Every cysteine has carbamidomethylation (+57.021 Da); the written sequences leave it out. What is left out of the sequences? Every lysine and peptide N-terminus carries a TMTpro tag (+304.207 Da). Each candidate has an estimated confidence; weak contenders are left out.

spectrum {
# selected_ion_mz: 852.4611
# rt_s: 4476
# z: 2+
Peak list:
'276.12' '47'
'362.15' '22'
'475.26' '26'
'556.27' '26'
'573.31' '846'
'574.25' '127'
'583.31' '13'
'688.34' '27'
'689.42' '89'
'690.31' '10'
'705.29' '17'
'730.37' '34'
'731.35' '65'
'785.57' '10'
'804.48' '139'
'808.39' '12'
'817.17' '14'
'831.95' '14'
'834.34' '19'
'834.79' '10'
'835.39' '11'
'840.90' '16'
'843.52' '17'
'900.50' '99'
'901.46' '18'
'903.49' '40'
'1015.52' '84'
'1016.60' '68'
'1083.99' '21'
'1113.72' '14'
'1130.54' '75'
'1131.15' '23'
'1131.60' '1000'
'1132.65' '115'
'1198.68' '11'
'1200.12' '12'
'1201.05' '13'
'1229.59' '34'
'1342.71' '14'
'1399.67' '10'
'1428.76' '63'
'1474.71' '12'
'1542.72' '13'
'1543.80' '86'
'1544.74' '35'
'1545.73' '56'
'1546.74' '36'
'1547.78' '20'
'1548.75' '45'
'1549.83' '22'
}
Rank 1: GLVDDVIDPAETR
Probability correct: 0.99
Monoisotopic mass: 1702.9062 Da | Cleavages seen: 9 of 12 | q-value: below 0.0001 | Source protein: Acetyl-coenzyme A carboxyl transferase alpha chain (KY5_5712, A0A291QG11) | Position in protein: 494-506 | Order taken from the database: P9-E11, T12-R13
Ions assigned:
- y2, 276.12
- y5, 573.31
- y6, 688.34
- y8, 900.50
- y9, 1015.52
- y10, 1130.54
- y11, 1229.59
- b1, 362.15
- b2, 475.26
- b4, 689.42
- b5, 804.48
- b6, 903.49
- b7, 1016.60
- b8, 1131.60
- b11, 1428.76
- y5 M+1, 574.25
- b4 M+1, 690.31
- y8 M+1, 901.46
- b8 M+1, 1132.65

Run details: Species of origin: Streptomyces formicae. Recorded for this sample: material: whole-cell biomass; medium: SFM agar; time: 5 days growth. Proteins were proteolysed with trypsin. Instrument = Orbitrap Eclipse; fragmentation = CID. Fragments were measured at unit resolution, so match them within 0.5 m/z.